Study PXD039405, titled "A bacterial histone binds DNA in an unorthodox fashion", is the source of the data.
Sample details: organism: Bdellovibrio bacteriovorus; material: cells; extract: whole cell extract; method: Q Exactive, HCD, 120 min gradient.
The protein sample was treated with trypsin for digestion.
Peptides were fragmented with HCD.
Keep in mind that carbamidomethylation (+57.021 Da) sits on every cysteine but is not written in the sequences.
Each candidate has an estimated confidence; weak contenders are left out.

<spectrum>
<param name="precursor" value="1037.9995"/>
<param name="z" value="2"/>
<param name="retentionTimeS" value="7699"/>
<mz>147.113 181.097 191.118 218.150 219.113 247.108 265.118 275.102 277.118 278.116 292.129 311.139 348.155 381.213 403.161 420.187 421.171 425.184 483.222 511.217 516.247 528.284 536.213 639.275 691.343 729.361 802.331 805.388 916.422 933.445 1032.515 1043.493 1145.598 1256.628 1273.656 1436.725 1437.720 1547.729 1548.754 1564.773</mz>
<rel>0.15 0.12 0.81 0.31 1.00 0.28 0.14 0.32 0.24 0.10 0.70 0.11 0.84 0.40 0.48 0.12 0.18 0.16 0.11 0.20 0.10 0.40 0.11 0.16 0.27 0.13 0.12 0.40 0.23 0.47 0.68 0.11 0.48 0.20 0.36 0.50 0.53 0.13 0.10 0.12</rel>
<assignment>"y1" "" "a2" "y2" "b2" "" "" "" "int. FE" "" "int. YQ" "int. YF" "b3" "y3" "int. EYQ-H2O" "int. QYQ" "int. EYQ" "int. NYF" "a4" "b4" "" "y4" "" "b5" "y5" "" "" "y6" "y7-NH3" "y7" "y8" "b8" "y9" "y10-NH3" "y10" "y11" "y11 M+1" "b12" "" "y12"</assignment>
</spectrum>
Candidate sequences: {"AFEYQYQIVQNYFYAK": "confident, 99%"}
Molecular formula: C101H135N21O27; Theoretical neutral mass: 2073.9836 Da; Explained intensity: 88%; Cleavages seen: 14 of 15; From protein: Adventurous gliding motility protein U (B9G79_14345, A0A1Z3NB59); Stretches of unproven order: A1-F2